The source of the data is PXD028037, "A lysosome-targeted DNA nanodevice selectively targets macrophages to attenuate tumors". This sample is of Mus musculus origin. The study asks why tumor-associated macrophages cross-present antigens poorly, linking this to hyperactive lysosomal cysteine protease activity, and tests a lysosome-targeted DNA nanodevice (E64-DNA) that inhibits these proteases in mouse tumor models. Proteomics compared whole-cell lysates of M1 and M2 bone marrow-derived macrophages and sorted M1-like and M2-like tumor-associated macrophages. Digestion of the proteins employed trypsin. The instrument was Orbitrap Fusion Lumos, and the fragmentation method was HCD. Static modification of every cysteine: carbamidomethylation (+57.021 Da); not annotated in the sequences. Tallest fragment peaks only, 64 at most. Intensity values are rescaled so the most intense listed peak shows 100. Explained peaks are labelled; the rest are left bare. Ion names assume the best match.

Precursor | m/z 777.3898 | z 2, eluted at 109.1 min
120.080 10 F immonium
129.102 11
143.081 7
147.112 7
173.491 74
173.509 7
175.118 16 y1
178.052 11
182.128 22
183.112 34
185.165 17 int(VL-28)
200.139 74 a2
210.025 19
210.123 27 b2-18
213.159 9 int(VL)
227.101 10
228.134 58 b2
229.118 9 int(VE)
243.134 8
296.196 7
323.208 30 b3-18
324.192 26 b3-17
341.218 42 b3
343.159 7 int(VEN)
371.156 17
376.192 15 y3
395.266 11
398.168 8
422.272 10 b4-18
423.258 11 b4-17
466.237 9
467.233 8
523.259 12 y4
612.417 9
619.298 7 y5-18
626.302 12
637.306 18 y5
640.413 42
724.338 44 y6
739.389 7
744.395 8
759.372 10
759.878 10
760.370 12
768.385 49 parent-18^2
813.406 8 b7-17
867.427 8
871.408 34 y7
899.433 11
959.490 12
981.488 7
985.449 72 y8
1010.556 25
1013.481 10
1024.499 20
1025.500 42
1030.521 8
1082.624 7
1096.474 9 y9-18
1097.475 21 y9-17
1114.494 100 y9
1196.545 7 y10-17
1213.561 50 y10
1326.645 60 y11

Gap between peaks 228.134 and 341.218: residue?
Between the peaks lies a gap of 113.084, matching leucine or isoleucine (L/I), for which the residue mass is 113.084.

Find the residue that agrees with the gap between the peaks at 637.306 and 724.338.
Taking the difference yields 87.032, in agreement with serine (S), residue mass 87.032.

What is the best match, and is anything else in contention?
QVLVENFSNFSNR, confident, 99%

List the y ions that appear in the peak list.
y1, y3, y4, y5, y6, y7, y8, y9, y10 and y11.

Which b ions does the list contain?
b2 and b3.

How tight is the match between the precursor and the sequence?
The m/z should be 777.3890 in theory, so the error is +1.1 ppm.

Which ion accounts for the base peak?
m/z 1114.494 is due to y9, that is, the last 9 residues (ENFSNFSNR), charge 1+.